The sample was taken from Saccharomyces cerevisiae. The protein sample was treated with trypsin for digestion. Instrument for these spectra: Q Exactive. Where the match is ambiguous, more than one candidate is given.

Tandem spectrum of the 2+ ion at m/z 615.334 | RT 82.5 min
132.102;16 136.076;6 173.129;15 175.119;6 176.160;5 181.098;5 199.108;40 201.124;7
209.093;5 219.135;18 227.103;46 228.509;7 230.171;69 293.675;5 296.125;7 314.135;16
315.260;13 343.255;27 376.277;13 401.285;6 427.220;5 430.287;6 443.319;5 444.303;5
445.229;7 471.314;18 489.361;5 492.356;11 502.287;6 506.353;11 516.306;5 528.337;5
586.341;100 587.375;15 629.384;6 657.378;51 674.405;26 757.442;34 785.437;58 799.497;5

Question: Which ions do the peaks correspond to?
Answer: 132.102 = y1, 199.108 = int(PE-28), 201.124 = y2-18, 209.093 = int(PE-18), 219.135 = y2, 227.103 = int(PE), 230.171 = intact tag, 296.125 = int(PES-18), 314.135 = int(PES), 315.260 = a1, 343.255 = b1, 427.220 = y4-18, 443.319 = a2, 445.229 = y4, 471.314 = b2, 586.341 = b3, 629.384 = a4, 657.378 = b4, 757.442 = a5, 785.437 = b5

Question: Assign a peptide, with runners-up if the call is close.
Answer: {"[TMT6plex]-LQDAQPESI": "confident"}